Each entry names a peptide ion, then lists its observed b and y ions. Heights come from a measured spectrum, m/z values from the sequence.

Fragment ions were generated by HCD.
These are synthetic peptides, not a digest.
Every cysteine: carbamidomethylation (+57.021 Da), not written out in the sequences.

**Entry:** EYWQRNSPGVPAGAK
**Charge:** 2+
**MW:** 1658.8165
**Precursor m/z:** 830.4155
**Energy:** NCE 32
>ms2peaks
147.113;11 y1
218.150;7 y2
275.171;22 y3
293.113;3 b2
346.208;6 y4
443.261;100 y5
542.330;3 y6
559.754;3 b9^2+
609.289;2 b10^2+
684.363;6 y13^2+
696.404;11 y8
763.352;3 b5
765.894;6 y14^2+
783.436;2 y9
877.395;3 b6
897.479;3 y10
964.427;9 b7
1053.580;3 y11
1118.501;15 b9
1181.639;2 y12
1217.570;64 b10
1367.718;2 y13
1385.660;6 b12
1442.681;5 b13
1513.718;6 b14

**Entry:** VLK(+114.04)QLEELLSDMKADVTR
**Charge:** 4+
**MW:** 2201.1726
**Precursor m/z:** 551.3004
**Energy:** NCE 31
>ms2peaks
175.119;6 y1
213.160;18 b2
276.167;2 y2
292.182;4 b4^2+
345.201;5 y6^2+
348.724;2 b5^2+
375.235;12 y3
379.197;3 y10^3+
410.721;31 y7^2+
413.245;6 b6^2+
416.892;2 y11^3+
455.298;6 b3
468.234;14 y8^2+
477.766;5 b7^2+
490.262;10 y4
511.750;100 y9^2+
534.308;2 b8^2+
561.299;35 y5
568.292;98 y10^2+
583.356;13 b4
624.834;50 y11^2+
664.014;40 y16^3+
689.356;83 y12^2+
701.709;13 y17^3+
753.877;33 y13^2+
810.419;15 y14^2+
820.435;9 y7
825.483;7 b6
874.448;8 y15^2+
935.461;8 y8
954.525;13 b7
1022.494;15 y9
1067.609;6 b8
1135.578;4 y10

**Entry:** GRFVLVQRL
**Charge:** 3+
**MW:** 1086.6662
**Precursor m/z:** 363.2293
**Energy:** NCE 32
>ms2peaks
132.102;15 y1
214.130;44 b2
288.203;12 y2
361.198;42 b3
416.262;89 y3
460.267;90 b4
515.330;100 y4
573.351;43 b5
628.414;28 y5

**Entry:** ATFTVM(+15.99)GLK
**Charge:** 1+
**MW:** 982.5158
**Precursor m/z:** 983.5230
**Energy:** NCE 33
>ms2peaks
147.113;27 y1
173.092;15 b2
260.197;8 y2
317.218;80 y3
320.160;13 b3
421.208;72 b4
464.254;100 y4
520.277;18 b5
563.322;32 y5
664.370;28 y6
667.312;8 b6
724.333;12 b7
811.438;12 y7

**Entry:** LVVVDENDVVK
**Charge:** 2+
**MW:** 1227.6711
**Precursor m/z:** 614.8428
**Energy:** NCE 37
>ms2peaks
147.113;11 y1
213.160;100 b2
246.181;12 y2
312.228;15 b3
345.250;11 y3
460.277;7 y4
574.320;9 y5
703.362;13 y6
818.389;31 y7
917.457;29 y8
1016.526;20 y9
1115.594;2 y10

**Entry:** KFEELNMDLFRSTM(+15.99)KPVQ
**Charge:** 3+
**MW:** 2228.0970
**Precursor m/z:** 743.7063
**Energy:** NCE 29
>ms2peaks
147.076;85 y1
246.145;10 y2
276.171;28 b2
343.198;100 y3
405.213;10 b3
471.293;8 y4
534.256;10 b4
611.834;38 y10^2+
647.340;15 b5
669.348;8 y11^2+
712.356;8 b11^2+
734.868;13 y12^2+
761.383;5 b6
791.889;21 y13^2+
806.408;13 y7
848.431;36 y14^2+
879.913;23 b14^2+
912.953;38 y15^2+
943.961;46 b15^2+
977.474;62 y16^2+
992.487;8 b16^2+
1007.450;18 b8
1042.021;15 b17^2+
1051.008;72 y17^2+
1109.577;5 y9

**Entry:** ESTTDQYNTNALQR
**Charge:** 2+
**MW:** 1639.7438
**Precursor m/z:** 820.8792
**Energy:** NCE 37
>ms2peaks
175.119;46 y1
217.082;24 b2
303.178;35 y2
318.130;10 b3
416.262;31 y3
419.177;2 b4
487.299;33 y4
534.204;3 b5
601.342;38 y5
662.263;1 b6
702.389;49 y6
816.432;100 y7
979.496;86 y8
1107.554;42 y9
1222.581;35 y10
1323.629;15 y11
1424.676;4 y12

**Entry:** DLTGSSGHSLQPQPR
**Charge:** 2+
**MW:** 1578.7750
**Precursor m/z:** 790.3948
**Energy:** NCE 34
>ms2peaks
175.119;8 y1
229.118;29 b2
272.172;30 y2
330.166;9 b3
387.187;4 b4
400.230;5 y3
474.219;2 b5
481.762;17 y8^2+
497.283;100 y4
510.273;6 y9^2+
553.789;10 y10^2+
597.305;11 y11^2+
618.273;2 b7
625.342;31 y5
625.815;26 y12^2+
676.339;47 y13^2+
732.881;11 y14^2+
738.426;28 y6
755.332;12 b8
825.458;61 y7
842.364;11 b9
955.448;6 b10
962.517;18 y8
1019.538;23 y9
1083.506;11 b11
1106.570;19 y10
1193.602;7 y11
1250.624;19 y12
1308.618;2 b13
1351.671;8 y13

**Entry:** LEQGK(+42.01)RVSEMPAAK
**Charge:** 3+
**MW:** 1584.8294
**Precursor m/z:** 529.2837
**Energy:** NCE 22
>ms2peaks
147.113;1 y1
243.134;22 b2
371.193;3 b3
377.714;2 b6^2+
386.240;2 y4
427.248;4 b7^2+
470.764;2 b8^2+
494.766;3 y9^2+
517.280;8 y5
579.819;2 y10^2+
600.806;1 b10^2+
608.329;30 y11^2+
646.323;2 y6
672.359;100 y12^2+
733.355;4 y7
736.880;28 y13^2+

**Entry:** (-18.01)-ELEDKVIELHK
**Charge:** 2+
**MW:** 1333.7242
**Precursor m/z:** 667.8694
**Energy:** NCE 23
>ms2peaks
147.113;39 y1
284.172;40 y2
397.256;47 y3
433.777;49 y7^2+
491.290;56 y8^2+
526.298;42 y4
594.817;100 b10^2+
639.382;63 y5
696.356;52 b6
738.451;60 y6
809.440;26 b7
866.546;21 y7
938.483;35 b8
1051.567;36 b9
1188.626;47 b10